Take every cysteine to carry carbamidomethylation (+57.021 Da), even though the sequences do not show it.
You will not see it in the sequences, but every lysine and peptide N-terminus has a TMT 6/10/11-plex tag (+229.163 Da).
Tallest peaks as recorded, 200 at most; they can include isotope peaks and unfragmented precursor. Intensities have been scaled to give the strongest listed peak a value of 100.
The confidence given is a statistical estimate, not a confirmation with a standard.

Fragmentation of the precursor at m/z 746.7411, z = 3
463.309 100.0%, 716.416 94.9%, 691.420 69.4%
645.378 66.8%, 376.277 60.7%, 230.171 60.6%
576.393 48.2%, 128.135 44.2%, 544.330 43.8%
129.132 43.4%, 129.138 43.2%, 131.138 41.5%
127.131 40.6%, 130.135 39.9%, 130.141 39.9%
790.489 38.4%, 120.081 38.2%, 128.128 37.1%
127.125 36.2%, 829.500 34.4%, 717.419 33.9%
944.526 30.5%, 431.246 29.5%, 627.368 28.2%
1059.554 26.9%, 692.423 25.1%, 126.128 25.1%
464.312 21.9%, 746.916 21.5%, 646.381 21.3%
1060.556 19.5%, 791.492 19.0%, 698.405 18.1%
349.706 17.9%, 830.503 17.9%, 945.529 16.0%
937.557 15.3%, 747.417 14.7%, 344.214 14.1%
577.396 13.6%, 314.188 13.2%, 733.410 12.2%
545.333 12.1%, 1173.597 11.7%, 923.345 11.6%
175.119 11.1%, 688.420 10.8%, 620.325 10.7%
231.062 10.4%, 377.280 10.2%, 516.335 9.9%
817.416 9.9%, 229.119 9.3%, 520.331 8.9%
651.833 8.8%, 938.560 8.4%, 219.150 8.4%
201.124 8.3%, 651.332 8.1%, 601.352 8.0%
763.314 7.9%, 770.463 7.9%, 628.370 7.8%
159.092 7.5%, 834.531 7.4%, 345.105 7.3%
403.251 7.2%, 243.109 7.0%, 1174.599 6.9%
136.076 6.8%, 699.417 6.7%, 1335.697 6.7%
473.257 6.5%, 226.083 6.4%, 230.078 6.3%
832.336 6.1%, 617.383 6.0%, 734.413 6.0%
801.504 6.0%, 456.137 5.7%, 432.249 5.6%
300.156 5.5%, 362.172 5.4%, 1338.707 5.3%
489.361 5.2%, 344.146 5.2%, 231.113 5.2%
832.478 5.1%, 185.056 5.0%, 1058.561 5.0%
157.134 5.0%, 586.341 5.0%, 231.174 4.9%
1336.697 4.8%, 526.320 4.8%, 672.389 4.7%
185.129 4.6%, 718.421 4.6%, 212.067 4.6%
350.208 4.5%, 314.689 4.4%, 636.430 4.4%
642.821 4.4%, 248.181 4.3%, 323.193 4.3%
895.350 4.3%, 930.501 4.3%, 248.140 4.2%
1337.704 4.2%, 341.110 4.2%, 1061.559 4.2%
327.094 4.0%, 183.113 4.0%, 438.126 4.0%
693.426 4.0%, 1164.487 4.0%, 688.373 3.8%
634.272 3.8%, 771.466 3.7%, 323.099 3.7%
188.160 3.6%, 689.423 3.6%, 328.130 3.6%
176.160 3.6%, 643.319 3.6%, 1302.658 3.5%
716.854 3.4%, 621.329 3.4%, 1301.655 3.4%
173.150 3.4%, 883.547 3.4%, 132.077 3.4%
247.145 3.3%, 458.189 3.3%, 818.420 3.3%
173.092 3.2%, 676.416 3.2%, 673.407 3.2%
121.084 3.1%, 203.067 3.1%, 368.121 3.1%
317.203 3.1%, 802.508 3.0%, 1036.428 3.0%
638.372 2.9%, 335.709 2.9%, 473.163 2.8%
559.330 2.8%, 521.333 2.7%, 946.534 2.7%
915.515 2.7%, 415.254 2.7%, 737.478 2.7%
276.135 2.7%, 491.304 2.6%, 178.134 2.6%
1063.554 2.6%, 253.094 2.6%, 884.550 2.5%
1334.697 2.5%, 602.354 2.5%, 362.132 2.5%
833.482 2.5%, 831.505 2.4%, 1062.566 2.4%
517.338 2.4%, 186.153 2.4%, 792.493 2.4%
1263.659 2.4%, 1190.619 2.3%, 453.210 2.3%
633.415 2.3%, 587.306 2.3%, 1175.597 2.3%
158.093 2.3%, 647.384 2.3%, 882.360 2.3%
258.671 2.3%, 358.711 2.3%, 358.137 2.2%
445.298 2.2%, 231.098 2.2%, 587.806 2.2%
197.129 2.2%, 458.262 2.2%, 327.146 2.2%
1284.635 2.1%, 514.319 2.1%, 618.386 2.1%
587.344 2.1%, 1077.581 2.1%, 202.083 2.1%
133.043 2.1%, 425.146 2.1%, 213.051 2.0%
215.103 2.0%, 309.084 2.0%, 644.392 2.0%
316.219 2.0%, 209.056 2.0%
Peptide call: NSLTALDDNQFVDISK, high
Mass error: +3.1 ppm
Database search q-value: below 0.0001
Protein: Catenin alpha-3 (Ctnna3, Q65CL1)
Position in protein: 596-611
Protein's organism: Mus musculus
Residues whose order the peaks leave open: none
Fragment ions: 120.081 imm. F, 121.084 imm. F iso1, 126.128 reporter ion, 127.125 reporter ion, 127.131 reporter ion, 128.128 reporter ion, 128.135 reporter ion, 129.132 reporter ion, 129.138 reporter ion, 130.135 reporter ion, 130.141 reporter ion, 131.138 reporter ion, 157.134 int AL-CO, 173.092 int TA, 183.113 int SL-H2O, 185.129 int AL, 201.124 int SL, 202.083 int DN-CO, 203.067 int DD-CO, 215.103 int VD, 219.150 int FV-CO, 229.119 int LD, 230.078 int DN, 230.171 tag ion, 231.062 int DD, 243.109 int NQ, 247.145 int FV, 248.140 int QF-CO, 276.135 int QF, 300.156 int ALD, 316.219 a1, 344.146 int LDD, 344.214 b1, 345.105 int DDN, 358.137 int DNQ, 362.172 int FVD, 376.277 y1, 377.280 y1 iso1, 403.251 a2, 431.246 b2, 432.249 b2 iso1, 445.298 y2-H2O, 458.189 int LDDN, 463.309 y2, 464.312 y2 iso1, 473.163 int DDNQ, 516.335 a3, 517.338 a3 iso1, 526.320 b3-H2O, 544.330 b3, 545.333 b3 iso1, 576.393 y3, 577.396 y3 iso1, 617.383 a4, 618.386 a4 iso1, 627.368 b4-H2O, 628.370 b4-H2O iso1, 645.378 b4, 646.381 b4 iso1, 647.384 b4 iso2, 673.407 y4-H2O, 688.420 a5, 689.423 a5 iso1, 691.420 y4, 692.423 y4 iso1, 693.426 y4 iso2, 698.405 b5-H2O, 716.416 b5, 717.419 b5 iso1, 718.421 b5 iso2, 790.489 y5, 791.492 y5 iso1, 792.493 y5 iso2, 801.504 a6, 802.508 a6 iso1, 829.500 b6, 830.503 b6 iso1, 831.505 b6 iso2, 937.557 y6, 938.560 y6 iso1, 944.526 b7, 945.529 b7 iso1, 946.534 b7 iso2, 1059.554 b8, 1060.556 b8 iso1, 1061.559 b8 iso2, 1062.566 b8 iso3, 1173.597 b9, 1174.599 b9 iso1, 1175.597 b9 iso2, 1284.635 b10-NH3, 1301.655 b10, 1302.658 b10 iso1
Likely also present: DCEECIQLEPTFIK (3+, m/z 747.39): 489.361 y2, 634.272 b3, 636.430 y3, 737.478 y4, 763.314 b4, 834.531 y5, 923.345 b5, 1036.428 b6, 1164.487 b7

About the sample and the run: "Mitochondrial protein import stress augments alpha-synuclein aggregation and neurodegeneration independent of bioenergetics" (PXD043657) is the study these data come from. In terms of species, the sample is from Mus musculus. Conditions of this sample: material: spinal cord, Triton X-100 insoluble fraction; extract: 0.5% Triton X-100 insoluble fraction. For digestion, trypsin was used. Tandem mass spectra were obtained on Orbitrap Fusion Lumos.